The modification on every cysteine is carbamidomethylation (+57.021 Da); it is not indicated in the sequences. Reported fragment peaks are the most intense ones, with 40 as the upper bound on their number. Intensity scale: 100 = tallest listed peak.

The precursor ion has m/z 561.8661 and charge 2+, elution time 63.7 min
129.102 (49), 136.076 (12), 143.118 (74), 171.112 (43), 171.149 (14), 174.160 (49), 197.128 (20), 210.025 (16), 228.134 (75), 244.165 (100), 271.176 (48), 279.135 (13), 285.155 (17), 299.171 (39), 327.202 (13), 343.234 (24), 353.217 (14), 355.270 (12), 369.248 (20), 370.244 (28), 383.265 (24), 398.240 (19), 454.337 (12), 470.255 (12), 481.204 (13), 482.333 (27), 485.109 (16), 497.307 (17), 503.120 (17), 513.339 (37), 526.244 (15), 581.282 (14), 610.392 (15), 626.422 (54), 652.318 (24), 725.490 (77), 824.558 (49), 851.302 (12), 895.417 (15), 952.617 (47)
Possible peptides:
1. GLGAVVIGIVPK	secure
Chemical formula: C53H95N13O13 | Monoisotopic mass: 1121.7172 Da | Mass error: +0.4 ppm | Share of listed intensity explained: 73% | Bonds covered: 8 of 11 | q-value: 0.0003
Fragment annotation: 244.165 (y2), 343.234 (y3), 513.339 (y5), 626.422 (y6), 725.490 (y7), 824.558 (y8), 952.617 (y10), 171.112 (b2), 228.134 (b3), 299.171 (b4), 398.240 (b5), 497.307 (b6), 610.392 (b7), 129.102 (y1-18), 143.118 (a2), 271.176 (a4), 370.244 (a5), 197.128 (internal VP), 327.202 (internal GAVV), 369.248 (internal VVIG), 383.265 (internal AVVI)

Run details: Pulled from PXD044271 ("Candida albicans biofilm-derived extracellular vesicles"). Organism: Candida albicans. Sample conditions: strain: SC5314; material: biofilm-derived extracellular vesicles; medium: RPMI 1640 with HEPES; time: 48 h biofilm growth. Proteins were digested with trypsin. Data acquired on Q Exactive HF.